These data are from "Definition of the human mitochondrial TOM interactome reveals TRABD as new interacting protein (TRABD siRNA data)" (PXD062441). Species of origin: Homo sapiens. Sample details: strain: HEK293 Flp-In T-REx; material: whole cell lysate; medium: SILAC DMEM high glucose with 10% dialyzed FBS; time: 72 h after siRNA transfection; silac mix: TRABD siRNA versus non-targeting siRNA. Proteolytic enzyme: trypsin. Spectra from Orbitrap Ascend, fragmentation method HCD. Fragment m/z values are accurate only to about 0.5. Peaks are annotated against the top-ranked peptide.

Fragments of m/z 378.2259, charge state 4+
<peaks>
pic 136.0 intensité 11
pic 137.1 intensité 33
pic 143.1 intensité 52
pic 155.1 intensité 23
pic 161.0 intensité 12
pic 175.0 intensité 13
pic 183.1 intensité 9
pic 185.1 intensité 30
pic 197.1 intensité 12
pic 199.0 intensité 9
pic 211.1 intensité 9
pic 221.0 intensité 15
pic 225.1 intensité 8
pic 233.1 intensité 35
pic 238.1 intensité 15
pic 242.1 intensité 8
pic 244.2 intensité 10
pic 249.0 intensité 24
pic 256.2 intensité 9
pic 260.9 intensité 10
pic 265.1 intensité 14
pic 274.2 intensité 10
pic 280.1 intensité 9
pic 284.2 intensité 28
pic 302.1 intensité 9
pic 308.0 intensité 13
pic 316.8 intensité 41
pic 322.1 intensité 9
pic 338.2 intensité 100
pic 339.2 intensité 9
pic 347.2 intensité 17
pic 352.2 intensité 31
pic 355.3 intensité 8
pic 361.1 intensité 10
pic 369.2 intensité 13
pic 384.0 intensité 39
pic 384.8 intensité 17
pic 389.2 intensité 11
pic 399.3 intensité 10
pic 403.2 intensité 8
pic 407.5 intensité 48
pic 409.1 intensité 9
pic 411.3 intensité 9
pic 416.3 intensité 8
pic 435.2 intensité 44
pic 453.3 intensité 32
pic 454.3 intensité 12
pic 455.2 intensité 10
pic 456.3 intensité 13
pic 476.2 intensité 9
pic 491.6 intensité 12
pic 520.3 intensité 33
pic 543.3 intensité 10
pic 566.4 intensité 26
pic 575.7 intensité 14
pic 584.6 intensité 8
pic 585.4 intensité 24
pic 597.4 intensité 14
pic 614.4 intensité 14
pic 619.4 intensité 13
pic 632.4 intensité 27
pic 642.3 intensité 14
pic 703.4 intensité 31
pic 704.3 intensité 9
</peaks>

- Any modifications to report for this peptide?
  Yes. Mods: a heavy SILAC label on K8, a heavy SILAC label on R12 and a heavy SILAC label on R13.

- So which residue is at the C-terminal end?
  It is arginine (R).

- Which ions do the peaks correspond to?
  y1 185.1; y5 632.4; y5++ 316.8; y6++ 384.8; y7++ 435.2; y9++ 520.3; y10++ 584.6; y5-H2O 614.4; b4-H2O 453.3; b4-H2O isotope 454.3

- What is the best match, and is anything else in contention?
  {"DNIQGITK(+8.01)PAIR(+10.01)R(+10.01)": "99%"}

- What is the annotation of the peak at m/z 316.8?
  The peak at m/z 316.8 comes from y5++, that is, the last 5 residues (PAIRR), charge 2+.